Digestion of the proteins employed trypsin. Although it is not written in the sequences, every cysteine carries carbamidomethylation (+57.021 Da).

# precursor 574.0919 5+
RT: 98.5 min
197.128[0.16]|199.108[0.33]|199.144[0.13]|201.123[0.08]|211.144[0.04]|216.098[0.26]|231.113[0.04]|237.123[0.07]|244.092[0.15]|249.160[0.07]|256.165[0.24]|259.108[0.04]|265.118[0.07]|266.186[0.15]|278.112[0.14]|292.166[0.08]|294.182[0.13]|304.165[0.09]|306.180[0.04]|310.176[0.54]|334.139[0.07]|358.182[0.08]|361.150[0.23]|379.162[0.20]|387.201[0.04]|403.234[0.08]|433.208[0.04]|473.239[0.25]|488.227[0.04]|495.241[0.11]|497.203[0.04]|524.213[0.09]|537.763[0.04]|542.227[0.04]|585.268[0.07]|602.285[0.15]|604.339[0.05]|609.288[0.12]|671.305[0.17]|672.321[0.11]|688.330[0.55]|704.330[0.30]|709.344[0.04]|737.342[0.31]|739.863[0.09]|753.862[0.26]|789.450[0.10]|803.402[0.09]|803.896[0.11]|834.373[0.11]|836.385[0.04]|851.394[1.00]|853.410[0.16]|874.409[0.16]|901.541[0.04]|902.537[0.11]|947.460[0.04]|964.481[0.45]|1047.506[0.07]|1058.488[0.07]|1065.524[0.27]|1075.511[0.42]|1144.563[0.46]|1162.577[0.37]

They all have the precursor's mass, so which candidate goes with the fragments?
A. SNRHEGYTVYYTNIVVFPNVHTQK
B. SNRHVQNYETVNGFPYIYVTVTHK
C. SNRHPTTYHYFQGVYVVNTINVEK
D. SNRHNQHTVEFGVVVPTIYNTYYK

SNRHNQHTVEFGVVVPTIYNTYYK, listed as D. The b and y ions that match come to 2 for A, 2 for B, 2 for C and 19 for D.

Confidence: 0.99
Identified fragments: int VP at 197.128; int PT at 199.108; int VV at 199.144; int TV at 201.123; int NT at 216.098; y3++ at 237.123; int GVV at 256.165; int TY at 265.118; int YN at 278.112; y2-H2O at 292.166; int FGV at 304.165; y2 at 310.176; int EFG at 334.139; b3 at 358.182; int YNT-H2O at 361.150; int YNT at 379.162; int FGVV at 403.234; int VEFG at 433.208; y3 at 473.239; b8++ at 488.227; b4 at 495.241; b9++ at 537.763; int YNTY at 542.227; b10++ at 602.285; b5 at 609.288; y5-NH3 at 671.305; y5 at 688.330; b12++ at 704.330; a6 at 709.344; b6 at 737.342; b13++ at 753.862; b14++ at 803.402; b14++ isotope at 803.896; y6-NH3 at 834.373; y6 at 851.394; b7 at 874.409; y7-NH3 at 947.460; y7 at 964.481; y8-H2O at 1047.506; y8 at 1065.524; y9-H2O at 1144.563; y9 at 1162.577